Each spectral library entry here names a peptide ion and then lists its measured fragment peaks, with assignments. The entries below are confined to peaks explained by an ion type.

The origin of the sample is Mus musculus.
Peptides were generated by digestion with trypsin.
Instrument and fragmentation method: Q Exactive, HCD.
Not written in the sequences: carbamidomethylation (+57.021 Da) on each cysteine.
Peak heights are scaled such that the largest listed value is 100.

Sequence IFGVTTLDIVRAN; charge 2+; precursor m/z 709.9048
1002.560 = 100 y9; 318.182 = 69 b3; 233.165 = 67 a2; 1158.651 = 59 y11; 261.160 = 42 b2
901.511 = 42 y8; 120.081 = 41 imm(F); 687.380 = 35 y6; 389.255 = 28 a4; 800.464 = 28 y7
572.354 = 18 y5; 985.534 = 15 y9-NH3; 360.199 = 14 y3; 459.268 = 13 y4; 1101.629 = 9 y10
1141.628 = 8 y11-NH3; 304.166 = 8 internal FGV; 670.354 = 7 y6-NH3; 884.478 = 7 y8-NH3; 205.097 = 6 internal FG
1305.719 = 6 y12; 417.254 = 6 b4; 201.124 = 6 internal VT; 258.146 = 6 internal GVT; 405.214 = 5 internal FGVT
Confidence in the match: 99%

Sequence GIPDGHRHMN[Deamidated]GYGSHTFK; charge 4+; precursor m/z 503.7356
143.118 = 100 a2; 461.209 = 90 y16++++; 614.610 = 57 y16+++; 461.460 = 50 y16++++ isotope; 896.429 = 45 y8
582.259 = 25 y15+++; 543.918 = 24 y14+++; 147.113 = 17 y1; 294.182 = 16 y2; 806.373 = 13 y14-H2O++
395.230 = 13 y3; 1011.453 = 13 y9; 815.369 = 11 y14++; 676.346 = 10 y6; 872.888 = 10 y15++
Confidence in the match: 98%